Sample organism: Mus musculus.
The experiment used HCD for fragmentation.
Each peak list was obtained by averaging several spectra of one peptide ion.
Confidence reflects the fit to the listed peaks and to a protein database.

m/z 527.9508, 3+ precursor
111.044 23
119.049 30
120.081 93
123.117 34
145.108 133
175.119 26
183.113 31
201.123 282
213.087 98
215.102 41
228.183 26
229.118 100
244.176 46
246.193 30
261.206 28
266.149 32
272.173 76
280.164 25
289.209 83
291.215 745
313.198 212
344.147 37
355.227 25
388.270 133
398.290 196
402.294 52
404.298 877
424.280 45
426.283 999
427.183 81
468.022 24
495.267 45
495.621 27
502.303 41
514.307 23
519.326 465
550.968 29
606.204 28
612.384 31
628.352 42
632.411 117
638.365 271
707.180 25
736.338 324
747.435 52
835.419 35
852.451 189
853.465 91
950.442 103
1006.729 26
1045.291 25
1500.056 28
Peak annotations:
291.215: y1
404.298: y2
519.326: y3
632.411: y4
747.435: y5
244.176: b1
736.338: b5
835.419: b6
950.442: b7
502.303: y3-NH3
313.198: b2-H3PO4
426.283: b3-H3PO4
638.365: b5-H3PO4
852.451: b7-H3PO4
201.123: internal-DL-CO
213.087: internal-PD
215.102: internal-DV
229.118: internal-DL
344.147: internal-DLD
427.183: internal-PDVD
145.108: intact tag
853.465: b7-H3PO4 isotope
Proposed sequence: [iTRAQ4plex]-VS[Phospho]LPDVDLDLK[iTRAQ4plex]
Estimated probability: 99%
PTMs: an iTRAQ 4-plex tag on the N-terminus, phosphorylation on S2 and an iTRAQ 4-plex tag on K11; Elemental formula: C62[13C]6H117N14[15N]2O24P; Explained intensity: 80%; Bond coverage: 7 of 10; Stretches of unproven order: S2-D5